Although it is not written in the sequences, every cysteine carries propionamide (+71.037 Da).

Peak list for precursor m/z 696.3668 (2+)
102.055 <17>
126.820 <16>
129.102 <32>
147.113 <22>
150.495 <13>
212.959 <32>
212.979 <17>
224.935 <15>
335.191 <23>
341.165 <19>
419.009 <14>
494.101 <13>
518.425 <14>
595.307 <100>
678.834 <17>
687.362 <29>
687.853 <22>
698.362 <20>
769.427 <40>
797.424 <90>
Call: QRGDQLVPYSTK - highly likely
Mods: none
Formula: C60H98N18O20
Calculated monoisotopic mass: 1390.7205 Da
Precursor error: -1.0 ppm
Bond coverage: 4 of 11
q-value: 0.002
From protein: Transmembrane protein 43 (TMEM43, A0AAA9S182)
Order not shown by the fragments: Q1-L6, P8-Y9, S10-T11
Labelled peaks:
  595.307 y5
  797.424 b7
  769.427 a7
  129.102 y1-H2O
  687.362 precursor-H2O 2+
  335.191 y3
  147.113 y1
  687.853 precursor-NH3 2+
  698.362 b6
  341.165 b6-NH3 2+

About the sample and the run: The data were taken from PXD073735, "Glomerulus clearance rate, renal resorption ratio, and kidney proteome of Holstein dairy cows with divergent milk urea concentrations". Sample: Bos taurus. Experimental condition: strain: German Holstein; material: kidney cortex and medulla; medium: total mixed ration, 15% crude protein. Digested with trypsin. The instrument in this experiment was Q Exactive HF.